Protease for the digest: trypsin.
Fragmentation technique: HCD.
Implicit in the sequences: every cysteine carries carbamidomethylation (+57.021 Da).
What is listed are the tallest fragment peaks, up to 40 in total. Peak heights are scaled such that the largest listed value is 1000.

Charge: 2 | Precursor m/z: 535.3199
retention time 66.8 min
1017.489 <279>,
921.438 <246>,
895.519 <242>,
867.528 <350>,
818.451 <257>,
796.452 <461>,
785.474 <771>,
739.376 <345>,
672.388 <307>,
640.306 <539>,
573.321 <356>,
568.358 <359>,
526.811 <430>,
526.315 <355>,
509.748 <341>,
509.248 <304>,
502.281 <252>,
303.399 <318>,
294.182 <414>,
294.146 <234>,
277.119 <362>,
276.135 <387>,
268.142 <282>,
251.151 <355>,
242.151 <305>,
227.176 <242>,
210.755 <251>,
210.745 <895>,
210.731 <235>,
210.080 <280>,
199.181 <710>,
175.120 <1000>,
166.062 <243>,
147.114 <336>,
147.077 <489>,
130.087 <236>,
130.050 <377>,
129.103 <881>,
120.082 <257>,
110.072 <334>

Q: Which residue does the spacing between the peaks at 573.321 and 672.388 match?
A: Observed difference: 99.067. Matching residue: valine (V). Residue mass: 99.068.

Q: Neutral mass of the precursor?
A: First m/z − 1.00728, then × 2: 1068.625 Da.

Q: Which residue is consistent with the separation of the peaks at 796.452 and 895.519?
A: The gap equals 99.067 and corresponds to valine (V), which has a residue mass of 99.068.

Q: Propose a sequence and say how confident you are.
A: QRLVAPMVR 99%

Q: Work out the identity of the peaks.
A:
  175.120 y1
  785.474 y7
  796.452 b7
  526.811 precursor-NH3(2+)
  568.358 b5
  573.321 y5
  526.315 precursor-H2O(2+)
  867.528 a8
  672.388 y6
  268.142 b2-NH3
  502.281 y4
  895.519 b8

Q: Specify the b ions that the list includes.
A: b5, b7 and b8.

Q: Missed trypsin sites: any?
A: Yes, 1: after R2.

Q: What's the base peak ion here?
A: m/z 175.120 is assigned as y1, that is, the last residue (R), charge 1+.

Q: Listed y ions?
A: y1, y4, y5, y6 and y7.